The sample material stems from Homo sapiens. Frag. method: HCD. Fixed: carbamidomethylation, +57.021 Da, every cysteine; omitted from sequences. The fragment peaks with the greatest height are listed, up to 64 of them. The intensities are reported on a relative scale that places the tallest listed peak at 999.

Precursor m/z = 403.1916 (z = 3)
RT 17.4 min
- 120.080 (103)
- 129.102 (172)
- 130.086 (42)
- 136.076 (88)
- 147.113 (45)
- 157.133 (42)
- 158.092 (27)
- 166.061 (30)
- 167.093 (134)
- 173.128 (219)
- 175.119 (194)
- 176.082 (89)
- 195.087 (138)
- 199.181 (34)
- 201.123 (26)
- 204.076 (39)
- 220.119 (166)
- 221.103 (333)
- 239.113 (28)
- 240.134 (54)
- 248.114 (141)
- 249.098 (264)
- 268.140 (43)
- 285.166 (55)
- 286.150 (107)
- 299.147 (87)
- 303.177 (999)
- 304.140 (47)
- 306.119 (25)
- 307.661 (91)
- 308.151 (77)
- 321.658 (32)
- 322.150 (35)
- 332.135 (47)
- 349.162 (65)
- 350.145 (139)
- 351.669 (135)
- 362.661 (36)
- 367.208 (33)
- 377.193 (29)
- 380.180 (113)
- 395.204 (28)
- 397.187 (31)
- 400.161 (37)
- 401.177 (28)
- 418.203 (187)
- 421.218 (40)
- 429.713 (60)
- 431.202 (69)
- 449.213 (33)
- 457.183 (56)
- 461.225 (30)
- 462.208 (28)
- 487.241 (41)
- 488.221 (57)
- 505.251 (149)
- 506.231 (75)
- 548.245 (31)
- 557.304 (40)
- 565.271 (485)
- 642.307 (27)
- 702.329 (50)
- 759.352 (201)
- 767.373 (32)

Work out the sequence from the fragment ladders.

The precursor ion at m/z 403.1916 carries charge 3+, so its neutral mass is 1206.553 Da.

The y series is read from the C-terminus and starts from water plus a proton (19.018):
y1 175.119: +156.101 = R
y2 303.177: +128.058 = Q
y3 418.203: +115.026 = D
y4 565.271: +147.068 = F
y5 702.329: +137.058 = H
y6 759.352: +57.023 = G
The last y ion falls 448.21 short of MH+, which corresponds to a gap, not read here

b ladder (N-terminus first), start = proton (1.007):
b2 249.098: +248.091 = a gap that could be M(+15.99) + T
b3 350.145: +101.047 = T
b4 449.213: +99.068 = V
b5 506.231: +57.018 = G

That gives [gap 248.091]TVGHFDQR; these steps do not settle the rest.

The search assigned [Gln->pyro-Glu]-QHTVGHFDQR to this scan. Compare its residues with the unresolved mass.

248.091 = [Gln->pyro-Glu]-QH (calculated 248.091)
The whole peptide comes to 1206.553 Da, against 1206.553 measured.

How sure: confident
Labelled peaks:
ion	m/z
imm(F)	120.080
y1-NH3	158.092
GH-CO internal	167.093
TV-CO internal	173.128
y1	175.119
GH internal	195.087
TV internal	201.123
a2	221.103
HT internal	239.113
b2	249.098
y2-H2O	285.166
y2-NH3	286.150
y2	303.177
b6^2	322.150
b3-H2O	332.135
b3	350.145
y5^2	351.669
y6^2	380.180
HTVG internal	395.204
p-H2O^3	397.187
HFD internal	400.161
y3-NH3	401.177
y3	418.203
a4	421.218
y7^2	429.713
b4-H2O	431.202
b4	449.213
GHFD internal	457.183
b5-H2O	488.221
b5	506.231
y4-NH3	548.245
y4	565.271
y5	702.329
y6	759.352